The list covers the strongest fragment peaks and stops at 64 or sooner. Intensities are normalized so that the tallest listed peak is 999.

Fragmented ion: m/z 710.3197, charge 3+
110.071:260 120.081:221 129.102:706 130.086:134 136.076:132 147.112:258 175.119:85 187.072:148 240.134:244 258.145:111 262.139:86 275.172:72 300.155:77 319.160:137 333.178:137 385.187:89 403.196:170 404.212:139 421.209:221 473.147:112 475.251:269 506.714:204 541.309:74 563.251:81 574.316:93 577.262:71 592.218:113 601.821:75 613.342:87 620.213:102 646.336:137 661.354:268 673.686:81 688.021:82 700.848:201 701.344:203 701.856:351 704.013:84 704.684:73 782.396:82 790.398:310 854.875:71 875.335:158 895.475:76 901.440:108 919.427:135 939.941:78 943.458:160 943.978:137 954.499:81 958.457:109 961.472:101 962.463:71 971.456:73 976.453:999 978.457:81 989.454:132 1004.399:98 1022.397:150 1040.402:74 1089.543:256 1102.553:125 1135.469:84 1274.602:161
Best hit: EKYPC[Trioxidation]HSFIGEESVAAGEK (good)
Chemical formula: C91H137N23O34S
Error: -2.2 ppm
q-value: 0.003
Protein match: Inositol monophosphatase 1 (Impa1, O55023)
Protein positions: 60-78
Species: Mus musculus
Measured neutral mass: 2127.937 Da
Order taken from the database: E1-K2, P4-F8, G17-E18
Peaks accounted for: 110.071 is immonium H; 120.081 is immonium F; 129.102 is y1-H2O; 130.086 is y1-NH3; 136.076 is immonium Y; 147.112 is y1; 187.072 is int(GE); 240.134 is b2-H2O; 258.145 is b2; 300.155 is int(IGE); 333.178 is y3; 403.196 is b3-H2O; 404.212 is y4; 421.209 is b3; 473.147 is int(PC[Trioxidation]HS); 475.251 is y5; 574.316 is y6; 577.262 is b9++; 620.213 is int(PC[Trioxidation]HSF); 661.354 is y7; 790.398 is y8; 854.875 is y16++; 875.335 is b7-H2O; 901.440 is y9-H2O; 919.427 is y9; 958.457 is y10-H2O; 976.453 is y10; 1022.397 is b8-H2O; 1040.402 is b8; 1089.543 is y11; 1135.469 is b9-H2O

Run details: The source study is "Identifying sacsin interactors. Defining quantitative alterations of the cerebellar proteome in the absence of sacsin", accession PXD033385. Species listed for the study: Homo sapiens and Mus musculus. enzyme=trypsin. Which fragmentation method? HCD.